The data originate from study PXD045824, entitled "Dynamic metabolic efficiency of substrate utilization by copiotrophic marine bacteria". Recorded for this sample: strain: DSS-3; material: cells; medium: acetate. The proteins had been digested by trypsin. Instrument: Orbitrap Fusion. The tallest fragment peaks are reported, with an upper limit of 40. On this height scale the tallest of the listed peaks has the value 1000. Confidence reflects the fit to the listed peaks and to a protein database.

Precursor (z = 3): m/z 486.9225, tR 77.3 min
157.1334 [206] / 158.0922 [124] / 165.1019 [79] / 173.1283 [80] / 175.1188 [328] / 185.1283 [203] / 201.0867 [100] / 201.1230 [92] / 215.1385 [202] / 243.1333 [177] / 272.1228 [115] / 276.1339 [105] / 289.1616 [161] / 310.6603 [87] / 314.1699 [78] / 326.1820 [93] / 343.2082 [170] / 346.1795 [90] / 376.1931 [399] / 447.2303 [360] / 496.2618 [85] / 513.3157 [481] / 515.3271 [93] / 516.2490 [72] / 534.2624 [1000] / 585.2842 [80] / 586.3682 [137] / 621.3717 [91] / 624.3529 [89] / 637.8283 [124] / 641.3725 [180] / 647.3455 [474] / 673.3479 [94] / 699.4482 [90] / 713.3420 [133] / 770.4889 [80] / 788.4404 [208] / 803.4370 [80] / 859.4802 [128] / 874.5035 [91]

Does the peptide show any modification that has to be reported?
No, none.

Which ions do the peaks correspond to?
175.12,y(1)
289.16,y(3)
376.19,y(4)
447.23,y(5)
534.26,y(6)
647.35,y(7)
803.44,y(9)
243.13,b(2)
314.17,b(3)
585.28,b(6)
713.34,b(8)
158.09,y(1)-17
516.25,y(6)-18
215.14,a(2)
173.13,int LS-28
201.09,int EA
201.12,int LS
272.12,int EAA

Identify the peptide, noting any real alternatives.
LEAAEAAGVLSASGGR (prob. 99%)
Probable second peptide in the scan: APQSLGHALAVAAVR, charge 3, m/z 487.62; its peaks: y(5) 515.33, y(6) 586.37, y(7) 699.45, y(8) 770.49